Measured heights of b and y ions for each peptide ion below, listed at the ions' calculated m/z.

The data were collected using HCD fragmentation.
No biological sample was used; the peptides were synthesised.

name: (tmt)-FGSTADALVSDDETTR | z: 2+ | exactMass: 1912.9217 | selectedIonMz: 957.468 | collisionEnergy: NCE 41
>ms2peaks
1) 175.119:61.0 [y(1)]
2) 276.167:14.0 [y(2)]
3) 377.214:19.0 [y(3)]
4) 377.239:20.0 [b(1)]
5) 434.260:19.0 [b(2)]
6) 506.257:69.0 [y(4)]
7) 521.292:18.0 [b(3)]
8) 621.284:50.0 [y(5)]
9) 622.340:15.0 [b(4)]
10) 693.377:10.0 [b(5)]
11) 736.311:5.0 [y(6)]
12) 808.404:100.0 [b(6)]
13) 823.343:10.0 [y(7)]
14) 879.441:56.0 [b(7)]
15) 922.411:7.0 [y(8)]
16) 992.525:28.0 [b(8)]
17) 1035.495:6.0 [y(9)]
18) 1091.593:6.0 [b(9)]
19) 1106.532:38.0 [y(10)]
20) 1292.596:5.0 [y(12)]
21) 1408.679:4.0 [b(12)]
22) 1537.698:3.0 [y(15)]

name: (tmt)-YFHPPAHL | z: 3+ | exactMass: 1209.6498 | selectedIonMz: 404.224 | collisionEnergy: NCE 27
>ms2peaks
1) 132.102:13.0 [y(1)]
2) 267.655:84.0 [y(5)^2]
3) 269.161:18.0 [y(2)]
4) 336.185:2.0 [y(6)^2]
5) 339.184:28.0 [b(3)^2]
6) 340.198:5.0 [y(3)]
7) 387.710:8.0 [b(4)^2]
8) 393.234:28.0 [b(1)]
9) 436.237:2.0 [b(5)^2]
10) 437.251:34.0 [y(4)]
11) 471.755:44.0 [b(6)^2]
12) 534.303:68.0 [y(5)]
13) 540.302:100.0 [b(2)]
14) 677.361:39.0 [b(3)]
15) 942.503:1.0 [b(6)]

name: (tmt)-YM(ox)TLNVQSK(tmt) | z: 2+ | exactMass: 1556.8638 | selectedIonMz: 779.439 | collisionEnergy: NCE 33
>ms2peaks
1) 376.276:64.0 [y(1)]
2) 393.234:100.0 [b(1)]
3) 463.308:83.0 [y(2)]
4) 540.269:22.0 [b(2)]
5) 591.366:67.0 [y(3)]
6) 641.317:13.0 [b(3)]
7) 690.435:42.0 [y(4)]
8) 754.401:15.0 [b(4)]
9) 804.478:57.0 [y(5)]
10) 868.444:12.0 [b(5)]
11) 917.562:28.0 [y(6)]
12) 967.512:9.0 [b(6)]
13) 1018.609:17.0 [y(7)]
14) 1095.571:4.0 [b(7)]
15) 1165.645:6.0 [y(8)]
16) 1182.603:3.0 [b(8)]